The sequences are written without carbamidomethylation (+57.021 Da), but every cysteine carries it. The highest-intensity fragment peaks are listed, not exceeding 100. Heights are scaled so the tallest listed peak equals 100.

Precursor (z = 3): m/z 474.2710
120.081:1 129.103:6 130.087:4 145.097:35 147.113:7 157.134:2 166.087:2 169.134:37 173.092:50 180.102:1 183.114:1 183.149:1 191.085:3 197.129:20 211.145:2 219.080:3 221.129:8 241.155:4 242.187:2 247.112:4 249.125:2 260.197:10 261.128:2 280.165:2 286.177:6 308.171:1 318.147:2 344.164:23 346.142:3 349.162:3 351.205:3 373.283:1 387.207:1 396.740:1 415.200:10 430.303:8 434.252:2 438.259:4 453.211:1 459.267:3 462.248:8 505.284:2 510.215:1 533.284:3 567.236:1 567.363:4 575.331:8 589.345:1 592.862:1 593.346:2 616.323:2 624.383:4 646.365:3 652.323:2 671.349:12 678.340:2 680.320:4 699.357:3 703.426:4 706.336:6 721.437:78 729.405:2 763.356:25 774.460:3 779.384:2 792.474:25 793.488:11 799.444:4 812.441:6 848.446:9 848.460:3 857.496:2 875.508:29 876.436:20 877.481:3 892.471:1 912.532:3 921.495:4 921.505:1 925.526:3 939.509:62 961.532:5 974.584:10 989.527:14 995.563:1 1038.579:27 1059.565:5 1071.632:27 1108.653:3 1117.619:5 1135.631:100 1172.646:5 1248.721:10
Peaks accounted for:
y1-H2O 129.103
y1-NH3 130.087
a2 145.097
y1 147.113
int(PV-CO) 169.134
b2 173.092
int(IP-CO) 183.149
int(M(ox)A-CO) 191.085
int(PV) 197.129
int(IP) 211.145
int(M(ox)A) 219.080
y2-H2O 242.187
int(VM(ox)) 247.112
y2 260.197
b3 286.177
int(HGI) 308.171
int(VM(ox)A) 318.147
int(PVM(ox)) 344.164
int(PGHG) 349.162
y3 373.283
y8²⁺ 396.740
int(PVM(ox)A) 415.200
y4 430.303
int(PGHGI) 462.248
y5 567.363
int(PGHGII) 575.331
y6 624.383
y7 721.437
y8 792.474
y9-CH4SO 875.508
y9 939.509
y10-CH4SO 974.584
y10 1038.579
y11-CH4SO 1071.632
y11 1135.631
y12 1248.721
Assignment: TAIPVM(ox)APGHGIIK
Match probability: 99%
Mass error: +0.3 ppm
Protein match: Dihydrolipoyllysine-residue succinyltransferase component of 2-oxoglutarate dehydrogenase complex, mitochondrial (LOC113492358, A0A7E5VBH2)
Location: 108-121
Organism: Trichoplusia ni
Measured neutral mass: 1419.791 Da
Stretches of unproven order: T1-A2

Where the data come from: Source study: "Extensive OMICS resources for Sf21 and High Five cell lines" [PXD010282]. The study's record names Spodoptera frugiperda and Trichoplusia ni. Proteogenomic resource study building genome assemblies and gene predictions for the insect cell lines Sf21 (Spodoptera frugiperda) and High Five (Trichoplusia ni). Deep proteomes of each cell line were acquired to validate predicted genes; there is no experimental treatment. Protein cleavage by trypsin. Note that fragments of known charge are reported as if singly charged.